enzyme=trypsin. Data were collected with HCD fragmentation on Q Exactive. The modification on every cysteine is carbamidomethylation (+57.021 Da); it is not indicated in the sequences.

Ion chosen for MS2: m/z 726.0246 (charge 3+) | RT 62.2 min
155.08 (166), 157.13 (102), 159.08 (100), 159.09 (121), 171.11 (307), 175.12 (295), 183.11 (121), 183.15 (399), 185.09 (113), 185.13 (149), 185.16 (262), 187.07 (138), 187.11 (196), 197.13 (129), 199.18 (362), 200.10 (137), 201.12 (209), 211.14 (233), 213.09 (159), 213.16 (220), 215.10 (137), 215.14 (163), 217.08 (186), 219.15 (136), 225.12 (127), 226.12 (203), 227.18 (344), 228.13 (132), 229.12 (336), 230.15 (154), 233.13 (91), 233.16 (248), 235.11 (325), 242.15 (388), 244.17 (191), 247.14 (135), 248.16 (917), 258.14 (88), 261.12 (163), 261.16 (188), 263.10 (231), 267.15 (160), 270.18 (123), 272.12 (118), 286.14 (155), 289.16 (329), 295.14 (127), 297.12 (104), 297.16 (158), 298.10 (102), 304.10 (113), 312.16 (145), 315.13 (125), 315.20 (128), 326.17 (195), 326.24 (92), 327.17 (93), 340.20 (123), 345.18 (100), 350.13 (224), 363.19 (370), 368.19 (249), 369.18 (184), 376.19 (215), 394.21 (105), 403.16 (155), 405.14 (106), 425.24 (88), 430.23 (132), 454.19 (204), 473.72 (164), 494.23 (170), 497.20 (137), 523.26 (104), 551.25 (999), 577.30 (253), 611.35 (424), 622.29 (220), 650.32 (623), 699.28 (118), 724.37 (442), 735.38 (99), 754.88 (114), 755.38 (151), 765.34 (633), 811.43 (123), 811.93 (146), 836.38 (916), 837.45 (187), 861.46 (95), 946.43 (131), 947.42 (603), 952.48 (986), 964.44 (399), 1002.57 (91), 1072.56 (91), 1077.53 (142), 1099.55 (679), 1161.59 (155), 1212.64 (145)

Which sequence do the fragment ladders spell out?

Precursor m/z 726.0246, charge 3+, neutral mass 2175.052 Da.

Beginning at water plus a proton (19.018), read the y ions from the C-terminus:
y2 248.16: +229.14 = a gap that fits K + T (order open)
y3 363.19: +115.03 = D
y4 494.23: +131.04 = M
y5 551.25: +57.02 = G
y6 650.32: +99.07 = V
y7 765.34: +115.02 = D
y8 836.38: +71.04 = A
y9 964.44: +128.06 = Q
y10 1077.53: +113.09 = L/I
Last y -> MH+ (whole peptide): 1098.53 = a gap, not read here

The b-ion series, read from the N-terminus, with a start of 1.007 (one proton):
b? 315.20: +314.19 = a gap that fits K + W (order open)
b? 430.23: +115.03 = D
b? 577.30: +147.07 = F
b? 724.37: +147.07 = F
b? 837.45: +113.08 = L/I
b? 952.48: +115.03 = D
b? 1099.55: +147.07 = F
b? 1212.64: +113.09 = L/I

Together the steps give [314.19 Da]DFFLDFLQADVGMD[229.14 Da], with each open stretch written as its mass. L = Leu or Ile.

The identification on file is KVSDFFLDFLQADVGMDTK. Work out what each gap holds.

- KVS: calculated 314.195, observed 314.19
- TK: calculated 229.143, observed 229.14
Whole peptide: calculated 2175.056 Da, measured 2175.052.

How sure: confident, 99%
What each peak is:
  248.16 y2+
  363.19 y3+
  494.23 y4+
  551.25 y5+
  650.32 y6+
  765.34 y7+
  836.38 y8+
  964.44 y9+
  1077.53 y10+
  315.20 b3+
  430.23 b4+
  577.30 b5+
  724.37 b6+
  837.45 b7+
  952.48 b8+
  1099.55 b9+
  1212.64 b10+
  230.15 y2-H2O+
  345.18 y3-H2O+
  946.43 y9-H2O+
  947.42 y9-NH3+
  473.72 y9-H2O++
  211.14 b2-NH3+
  159.08 AD-CO internal
  187.07 AD internal
  187.11 VS internal
  200.10 QA internal
  201.12 LD-CO internal
  215.10 DV internal
  217.08 DT internal
  229.12 LD internal
  233.16 FL-CO internal
  235.11 DF-CO internal
  242.15 LQ internal
  261.16 FL internal
  263.10 DF internal
  267.15 FF-CO internal
  272.12 DVG internal
  286.14 ADV internal
  295.14 FF internal
  304.10 GMD internal
  315.13 QAD internal
  350.13 SDF internal
  376.19 FLD internal
  403.16 DVGM internal
  405.14 GMDT internal
  497.20 SDFF internal
  523.26 DFFL internal